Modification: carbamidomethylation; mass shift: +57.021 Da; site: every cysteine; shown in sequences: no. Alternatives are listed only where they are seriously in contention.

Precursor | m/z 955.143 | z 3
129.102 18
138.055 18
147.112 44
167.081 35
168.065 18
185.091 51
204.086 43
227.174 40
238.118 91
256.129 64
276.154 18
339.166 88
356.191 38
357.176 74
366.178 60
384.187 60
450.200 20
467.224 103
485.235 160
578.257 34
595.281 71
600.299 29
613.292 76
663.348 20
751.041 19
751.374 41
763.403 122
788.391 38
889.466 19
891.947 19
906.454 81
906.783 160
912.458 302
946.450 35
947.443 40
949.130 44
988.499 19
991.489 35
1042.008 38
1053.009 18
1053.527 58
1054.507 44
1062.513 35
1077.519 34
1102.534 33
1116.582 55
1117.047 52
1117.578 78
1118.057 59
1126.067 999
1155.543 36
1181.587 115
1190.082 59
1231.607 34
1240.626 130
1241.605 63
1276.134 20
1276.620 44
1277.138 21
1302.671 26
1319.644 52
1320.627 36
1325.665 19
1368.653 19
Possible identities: {"GAPSATQPATAETQHIADQVRSQLEEK": "99%"}
Calculated monoisotopic mass: 2862.4108 Da
Cleavages seen: 14 of 26
Protein: Cystatin-B (CSTB, P04080)
Taxon: Homo sapiens
Residues the ladder does not order: G1-A2, P8-A9, A11-I16, Q19-V20, R21-E25
Fragment matches: 129.102 -> y1-H2O, 147.112 -> y1, 167.081 -> internal PS-H2O, 185.091 -> internal PS, 238.118 -> internal APS-H2O, 256.129 -> internal APS, 276.154 -> y2, 356.191 -> a5, 357.176 -> internal PSAT, 366.178 -> b5-H2O, 384.187 -> b5, 467.224 -> b6-H2O, 485.235 -> b6, 595.281 -> b7-H2O, 613.292 -> b7, 889.466 -> y7, 912.458 -> y25 3+, 949.130 -> p-H2O 3+, 991.489 -> y17 2+, 1042.008 -> y18 2+, 1116.582 -> y9, 1117.047 -> y20-H2O 2+, 1117.578 -> y20-NH3 2+, 1126.067 -> y20 2+, 1181.587 -> y21-NH3 2+, 1190.082 -> y21 2+, 1231.607 -> y10, 1240.626 -> y22 2+, 1276.134 -> y23 2+, 1302.671 -> y11, 1319.644 -> y24 2+

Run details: The sample was prepared from Homo sapiens. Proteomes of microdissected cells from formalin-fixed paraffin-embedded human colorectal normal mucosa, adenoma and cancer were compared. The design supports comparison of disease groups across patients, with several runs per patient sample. Sample details: material: colorectal tissue, microdissected cells (FFPE); clinical group: normal mucosa. The fragmentation method was HCD.